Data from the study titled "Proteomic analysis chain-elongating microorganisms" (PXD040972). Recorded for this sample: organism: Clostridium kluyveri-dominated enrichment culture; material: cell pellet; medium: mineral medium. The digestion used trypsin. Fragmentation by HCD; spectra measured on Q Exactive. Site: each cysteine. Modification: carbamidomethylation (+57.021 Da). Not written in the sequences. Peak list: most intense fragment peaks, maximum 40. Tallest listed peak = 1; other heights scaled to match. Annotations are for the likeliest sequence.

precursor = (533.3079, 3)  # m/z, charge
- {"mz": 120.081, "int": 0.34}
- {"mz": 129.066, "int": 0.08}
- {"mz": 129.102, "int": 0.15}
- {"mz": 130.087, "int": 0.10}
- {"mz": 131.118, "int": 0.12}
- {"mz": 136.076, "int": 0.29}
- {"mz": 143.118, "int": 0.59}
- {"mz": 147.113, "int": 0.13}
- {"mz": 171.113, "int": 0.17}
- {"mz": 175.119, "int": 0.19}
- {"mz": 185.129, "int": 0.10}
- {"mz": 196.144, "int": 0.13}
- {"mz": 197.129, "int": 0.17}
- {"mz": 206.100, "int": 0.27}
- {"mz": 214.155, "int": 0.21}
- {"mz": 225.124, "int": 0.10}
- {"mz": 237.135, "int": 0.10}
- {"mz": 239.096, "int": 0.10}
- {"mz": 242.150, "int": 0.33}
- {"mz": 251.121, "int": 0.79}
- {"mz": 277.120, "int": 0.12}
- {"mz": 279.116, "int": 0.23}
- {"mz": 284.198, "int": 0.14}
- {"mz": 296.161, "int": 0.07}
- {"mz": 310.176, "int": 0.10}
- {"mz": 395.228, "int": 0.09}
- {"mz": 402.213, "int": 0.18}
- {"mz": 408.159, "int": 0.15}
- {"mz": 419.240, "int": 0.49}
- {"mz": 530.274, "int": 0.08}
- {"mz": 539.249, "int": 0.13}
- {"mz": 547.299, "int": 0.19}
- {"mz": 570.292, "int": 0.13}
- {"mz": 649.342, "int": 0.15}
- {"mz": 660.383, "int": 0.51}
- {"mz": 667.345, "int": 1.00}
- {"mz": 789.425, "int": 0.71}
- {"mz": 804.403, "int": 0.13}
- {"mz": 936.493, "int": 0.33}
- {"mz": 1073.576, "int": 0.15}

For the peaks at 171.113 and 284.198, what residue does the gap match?
The residue mass of leucine or isoleucine (L/I) is 113.084, which matches the gap of 113.085.

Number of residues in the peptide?
Peptide length = 14 residues.

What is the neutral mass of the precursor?
1596.902 Da, which is the difference m/z − 1.00728 multiplied by 3.

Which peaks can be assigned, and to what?
147.113 y1 | 310.176 y2 | 570.292 y4 | 667.345 y5 | 804.403 y6 | 1073.576 y9 | 171.113 b2 | 284.198 b3 | 129.102 y1-H2O | 130.087 y1-NH3 | 395.228 b4-NH3 | 143.118 a2 | 136.076 Imm-Y

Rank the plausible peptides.
GLIQIAVVHPPYYK
ID confidence: 0.99